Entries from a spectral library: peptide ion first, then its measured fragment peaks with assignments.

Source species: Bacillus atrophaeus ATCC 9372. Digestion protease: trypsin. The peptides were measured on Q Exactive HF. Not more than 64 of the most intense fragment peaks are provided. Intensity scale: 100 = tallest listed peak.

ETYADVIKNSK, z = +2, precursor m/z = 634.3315
<pre>
#1 [1037.559, 32] (y9)
#2 [876.493, 4]
#3 [874.497, 60] (y8)
#4 [844.937, 5]
#5 [803.462, 59] (y7)
#6 [786.432, 4] (y7-NH3)
#7 [730.872, 5]
#8 [688.433, 28] (y6)
#9 [679.284, 4] (b6)
#10 [661.279, 5] (b6-H2O)
#11 [625.324, 53] (precursor-H2O^2+)
#12 [625.220, 4]
#13 [624.796, 5]
#14 [618.355, 9]
#15 [616.814, 8]
#16 [616.314, 5]
#17 [611.795, 7]
#18 [603.302, 4]
#19 [589.367, 42] (y5)
#20 [570.768, 6]
#21 [569.753, 23]
#22 [562.298, 4]
#23 [562.211, 22] (b5-H2O)
#24 [548.249, 9]
#25 [547.753, 8]
#26 [519.285, 28] (y9^2+)
#27 [476.283, 32] (y4)
#28 [459.254, 6] (y4-NH3)
#29 [458.269, 7] (y4-H2O)
#30 [447.185, 13] (b4-H2O)
#31 [437.751, 9] (y8^2+)
#32 [404.226, 5]
#33 [402.234, 7] (y7^2+)
#34 [394.159, 8] (b3)
#35 [376.149, 36] (b3-H2O)
#36 [358.137, 24]
#37 [350.133, 18] (int. YAD)
#38 [348.187, 29] (y3)
#39 [331.158, 6] (y3-NH3)
#40 [330.142, 7]
#41 [328.186, 4] (int. DVI)
#42 [305.159, 9]
#43 [296.196, 5]
#44 [286.137, 7] (int. ADV)
#45 [265.117, 8] (int. TY)
#46 [242.184, 7] (int. IK)
#47 [237.122, 14] (int. TY-CO)
#48 [235.107, 10] (int. YA)
#49 [234.145, 14] (y2)
#50 [231.097, 21] (b2)
#51 [215.139, 5]
#52 [213.086, 37] (b2-H2O)
#53 [207.112, 7] (int. YA-CO)
#54 [203.102, 18] (a2)
#55 [187.144, 20]
#56 [185.092, 17]
#57 [175.118, 15]
#58 [158.080, 6]
#59 [147.112, 12] (y1)
#60 [140.070, 11]
#61 [136.076, 100] (imm. Y)
#62 [130.086, 6] (y1-NH3)
#63 [129.102, 28] (y1-H2O)
#64 [102.055, 4] (a1)
</pre>
Est. probability: 0.99

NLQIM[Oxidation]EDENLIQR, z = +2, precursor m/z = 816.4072
<pre>
#1 [1372.746, 23]
#2 [1323.624, 8]
#3 [1276.613, 16] (y10)
#4 [1273.686, 41]
#5 [1213.649, 11]
#6 [1212.623, 25] (y10-CH4SO)
#7 [1163.536, 30] (y9)
#8 [1129.659, 14]
#9 [1126.620, 30]
#10 [1099.528, 19] (y9-CH4SO)
#11 [1017.513, 12]
#12 [1016.496, 22] (y8)
#13 [1013.545, 63]
#14 [999.482, 7] (y8-NH3)
#15 [998.478, 7] (y8-H2O)
#16 [900.461, 100]
#17 [887.452, 11] (y7)
#18 [846.524, 6]
#19 [843.434, 11]
#20 [772.415, 26]
#21 [732.446, 14]
#22 [718.424, 7]
#23 [693.822, 11]
#24 [643.386, 7] (y5)
#25 [619.363, 15]
#26 [591.366, 7]
#27 [565.341, 9]
#28 [524.383, 6]
#29 [516.318, 7]
#30 [506.277, 8]
#31 [490.245, 6]
#32 [488.323, 7]
#33 [416.260, 18] (y3)
#34 [413.405, 5]
#35 [360.224, 10]
#36 [359.211, 25]
#37 [356.190, 27] (b3)
#38 [355.068, 8]
#39 [341.201, 6]
#40 [339.166, 11] (b3-NH3)
#41 [303.177, 15] (y2)
#42 [261.159, 7]
#43 [260.143, 16]
#44 [256.164, 11]
#45 [247.144, 12]
#46 [242.150, 9]
#47 [228.134, 18] (b2)
#48 [200.138, 28] (a2)
#49 [175.119, 22] (y1)
#50 [129.102, 33]
</pre>
Est. probability: 0.99